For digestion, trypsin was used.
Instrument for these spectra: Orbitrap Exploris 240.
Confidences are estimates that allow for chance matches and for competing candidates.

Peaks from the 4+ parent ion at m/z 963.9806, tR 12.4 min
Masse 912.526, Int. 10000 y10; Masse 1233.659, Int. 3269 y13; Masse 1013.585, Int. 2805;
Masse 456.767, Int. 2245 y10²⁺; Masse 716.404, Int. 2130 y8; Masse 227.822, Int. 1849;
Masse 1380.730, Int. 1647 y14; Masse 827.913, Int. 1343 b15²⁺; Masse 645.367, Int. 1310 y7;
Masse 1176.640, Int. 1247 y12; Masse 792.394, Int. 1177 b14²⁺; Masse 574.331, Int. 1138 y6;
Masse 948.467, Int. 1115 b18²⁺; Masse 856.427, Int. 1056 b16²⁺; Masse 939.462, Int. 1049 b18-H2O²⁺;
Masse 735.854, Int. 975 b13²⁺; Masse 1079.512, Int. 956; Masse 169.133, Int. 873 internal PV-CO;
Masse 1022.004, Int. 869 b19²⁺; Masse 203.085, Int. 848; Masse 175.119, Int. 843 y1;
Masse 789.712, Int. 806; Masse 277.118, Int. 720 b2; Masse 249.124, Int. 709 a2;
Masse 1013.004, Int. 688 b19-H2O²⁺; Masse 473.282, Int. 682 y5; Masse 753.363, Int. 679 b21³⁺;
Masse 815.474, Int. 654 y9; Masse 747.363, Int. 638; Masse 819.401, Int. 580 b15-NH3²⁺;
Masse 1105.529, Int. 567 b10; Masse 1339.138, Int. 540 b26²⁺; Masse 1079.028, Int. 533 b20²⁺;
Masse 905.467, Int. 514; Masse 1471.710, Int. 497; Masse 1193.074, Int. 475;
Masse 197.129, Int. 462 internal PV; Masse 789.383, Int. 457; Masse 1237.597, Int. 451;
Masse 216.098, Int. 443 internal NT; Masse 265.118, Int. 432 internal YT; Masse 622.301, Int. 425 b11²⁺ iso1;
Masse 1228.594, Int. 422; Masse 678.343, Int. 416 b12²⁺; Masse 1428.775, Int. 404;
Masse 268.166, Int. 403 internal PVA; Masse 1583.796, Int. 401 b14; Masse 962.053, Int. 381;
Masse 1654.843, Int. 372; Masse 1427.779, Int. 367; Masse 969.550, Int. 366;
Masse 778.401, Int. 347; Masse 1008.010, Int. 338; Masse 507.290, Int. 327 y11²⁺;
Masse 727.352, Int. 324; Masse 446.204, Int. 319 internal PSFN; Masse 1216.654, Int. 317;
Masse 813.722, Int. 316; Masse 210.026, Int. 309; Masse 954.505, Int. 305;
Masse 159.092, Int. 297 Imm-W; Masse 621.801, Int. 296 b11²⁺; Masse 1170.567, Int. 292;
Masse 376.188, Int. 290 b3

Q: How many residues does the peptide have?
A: Length: 38 residues.

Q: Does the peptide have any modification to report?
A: No modification to report.

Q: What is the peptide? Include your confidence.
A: EFVGKDTAWAHIDIAGPSFNTGSAFGYTPVAATGAAVR
Confidence: firm, 98%

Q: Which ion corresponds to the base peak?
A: m/z 912.526 is y10: the last 10 residues (PVAATGAAVR), charge 1+.